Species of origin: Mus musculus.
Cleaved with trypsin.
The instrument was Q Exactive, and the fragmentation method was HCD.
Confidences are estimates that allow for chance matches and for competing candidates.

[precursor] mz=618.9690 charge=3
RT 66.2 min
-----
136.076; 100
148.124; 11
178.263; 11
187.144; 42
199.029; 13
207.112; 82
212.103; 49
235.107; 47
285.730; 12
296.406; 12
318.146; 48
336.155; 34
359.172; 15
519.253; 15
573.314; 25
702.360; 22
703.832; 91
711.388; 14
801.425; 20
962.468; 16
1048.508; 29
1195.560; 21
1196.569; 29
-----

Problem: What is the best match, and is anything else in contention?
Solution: YATIPNFSC[+57.0215]VEFAAHK
Confidence: firm, 99%

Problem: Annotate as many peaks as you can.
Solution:
136.076: Y immonium
207.112: a2
212.103: internal PN
235.107: b2
318.146: b3-H2O
336.155: b3
359.172: internal PNF
573.314: y5
702.360: y6
703.832: y12²⁺
801.425: y7
1195.560: y10
1196.569: y10 iso1

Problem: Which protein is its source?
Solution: Carboxypeptidase A6 (Cpa6, Q5U901), residues 339 to 354.

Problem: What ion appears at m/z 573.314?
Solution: The signal at m/z 573.314 corresponds to y5, namely the last 5 residues (FAAHK), charge 1+.

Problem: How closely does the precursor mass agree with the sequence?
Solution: Error in ppm: +4.4 (calculated m/z 618.9663).